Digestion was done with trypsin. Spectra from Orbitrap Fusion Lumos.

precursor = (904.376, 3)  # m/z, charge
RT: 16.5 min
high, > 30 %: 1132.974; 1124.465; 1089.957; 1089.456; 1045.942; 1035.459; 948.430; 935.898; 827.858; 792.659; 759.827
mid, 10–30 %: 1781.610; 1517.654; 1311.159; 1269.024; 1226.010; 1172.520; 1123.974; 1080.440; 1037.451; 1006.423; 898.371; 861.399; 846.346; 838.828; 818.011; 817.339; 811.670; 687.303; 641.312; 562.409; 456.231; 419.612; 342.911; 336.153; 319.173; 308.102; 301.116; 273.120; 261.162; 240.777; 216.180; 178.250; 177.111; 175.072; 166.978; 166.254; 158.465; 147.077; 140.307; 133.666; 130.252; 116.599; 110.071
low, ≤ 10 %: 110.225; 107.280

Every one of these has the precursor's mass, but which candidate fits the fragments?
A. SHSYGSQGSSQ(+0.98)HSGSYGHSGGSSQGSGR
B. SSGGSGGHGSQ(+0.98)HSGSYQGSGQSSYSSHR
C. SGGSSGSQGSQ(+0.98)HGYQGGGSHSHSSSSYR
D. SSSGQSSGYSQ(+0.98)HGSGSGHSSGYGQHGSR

D
Match counts for b and y ions: 2 for A, 2 for B, 1 for C and 16 for D.

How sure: fairly high
Peak labels: 1132.97: y23^2 | 1035.46: y10 | 827.86: y17^2 | 1045.94: y21^2 | 935.90: y19^2 | 1124.47: y23-NH3^2 | 948.43: y9 | 1089.46: y22^2 | 898.37: precursor-H2O^3 | 641.31: y6 | 319.17: y3 | 1123.97: y23-H2O^2 | 456.23: y4 | 273.12: internal-SGQ | 110.07: imm. H | 817.34: y25^3 | 1517.65: y16 | 861.40: y8 | 687.30: y14^2 | 1080.44: y22-H2O^2 | 147.08: a2 | 1172.52: y11 | 175.07: b2 | 301.12: b4-H2O | 838.83: b18^2